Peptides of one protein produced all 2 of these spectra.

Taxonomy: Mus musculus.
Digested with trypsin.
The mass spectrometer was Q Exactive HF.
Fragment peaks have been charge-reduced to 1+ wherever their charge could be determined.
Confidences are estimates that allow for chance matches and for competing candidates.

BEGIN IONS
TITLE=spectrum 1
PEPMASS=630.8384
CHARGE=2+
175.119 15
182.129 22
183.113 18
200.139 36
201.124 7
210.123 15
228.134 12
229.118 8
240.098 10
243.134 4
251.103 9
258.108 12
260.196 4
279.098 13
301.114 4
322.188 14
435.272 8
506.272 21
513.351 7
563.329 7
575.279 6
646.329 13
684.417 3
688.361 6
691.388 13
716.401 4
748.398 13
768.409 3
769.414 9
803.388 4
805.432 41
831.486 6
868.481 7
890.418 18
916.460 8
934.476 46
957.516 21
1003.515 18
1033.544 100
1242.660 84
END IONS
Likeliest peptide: QVVENQQLFR
Posterior probability: 0.99
Other contenders: -
Labelled peaks: y1 at 175.119, y2 at 322.188, y3 at 435.272, y4 at 563.329, y5 at 691.388, y6 at 805.432, y7 at 934.476, y8 at 1033.544, b2 at 228.134, y7-H2O at 916.460, b2-H2O at 210.123, a2 at 200.139, VE-CO internal at 201.124, VE internal at 229.118

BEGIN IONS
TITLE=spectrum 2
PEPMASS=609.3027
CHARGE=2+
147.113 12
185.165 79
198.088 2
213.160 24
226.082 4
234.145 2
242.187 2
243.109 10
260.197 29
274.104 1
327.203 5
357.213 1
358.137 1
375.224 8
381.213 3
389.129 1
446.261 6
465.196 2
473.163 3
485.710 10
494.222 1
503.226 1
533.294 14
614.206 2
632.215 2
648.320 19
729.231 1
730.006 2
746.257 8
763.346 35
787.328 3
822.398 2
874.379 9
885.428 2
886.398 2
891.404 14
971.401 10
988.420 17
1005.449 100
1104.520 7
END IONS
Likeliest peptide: LVNQDDSADLK
Posterior probability: 0.99
Other contenders: -
Labelled peaks: y1 at 147.113, y2 at 260.197, y3 at 375.224, y4 at 446.261, y5 at 533.294, y6 at 648.320, y7 at 763.346, y8 at 891.404, y9 at 1005.449, y9(2+) at 503.226, y10 at 1104.520, b2 at 213.160, b3 at 327.203, y2-H2O at 242.187, y3-H2O at 357.213, y8-NH3 at 874.379, y9-NH3 at 988.420, y9-H2O(2+) at 494.222, a2 at 185.165, NQ internal at 243.109, DSA internal at 274.104, NQD internal at 358.137, DDSA internal at 389.129, NQDD internal at 473.163

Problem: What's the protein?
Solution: Microtubule cross-linking factor 1 (Mtcl1, Q3UHU5).